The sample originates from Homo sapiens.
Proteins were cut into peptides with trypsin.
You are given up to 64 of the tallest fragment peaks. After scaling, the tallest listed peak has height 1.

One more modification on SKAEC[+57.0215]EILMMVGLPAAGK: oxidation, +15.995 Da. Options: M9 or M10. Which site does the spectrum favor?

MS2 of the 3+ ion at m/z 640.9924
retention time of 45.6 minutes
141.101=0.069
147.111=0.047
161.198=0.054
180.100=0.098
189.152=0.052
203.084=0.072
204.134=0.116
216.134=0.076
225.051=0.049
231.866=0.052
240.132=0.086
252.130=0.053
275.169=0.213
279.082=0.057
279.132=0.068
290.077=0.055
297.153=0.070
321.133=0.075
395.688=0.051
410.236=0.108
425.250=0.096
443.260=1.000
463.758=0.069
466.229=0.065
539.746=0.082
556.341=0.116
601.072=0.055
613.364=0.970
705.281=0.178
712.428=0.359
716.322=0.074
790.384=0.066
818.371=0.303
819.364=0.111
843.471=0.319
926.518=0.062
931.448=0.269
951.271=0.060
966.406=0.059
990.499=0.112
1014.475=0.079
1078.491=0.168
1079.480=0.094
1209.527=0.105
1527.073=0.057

ion(s): b9²⁺ at 539.746, y9 at 843.471 and b9 at 1078.491 | fits: M9 | does not fit: M10. The site turns out to be M9: SKAEC[+57.0215]EILM[+15.9949]MVGLPAAGK.

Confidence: 0.99
Peak annotations: 147.11 y1, 204.13 y2, 275.17 y3, 443.26 y5, 556.34 y6, 613.36 y7, 712.43 y8, 843.47 y9, 990.50 y10, 216.13 b2, 705.28 b6, 818.37 b7, 931.45 b8, 466.23 b8²⁺, 1078.49 b9, 539.75 b9²⁺, 1209.53 b10, 240.13 PAA internal, 279.08 M[+15.9949]M internal, 290.08 EC[+57.0215] internal, 297.15 PAAG internal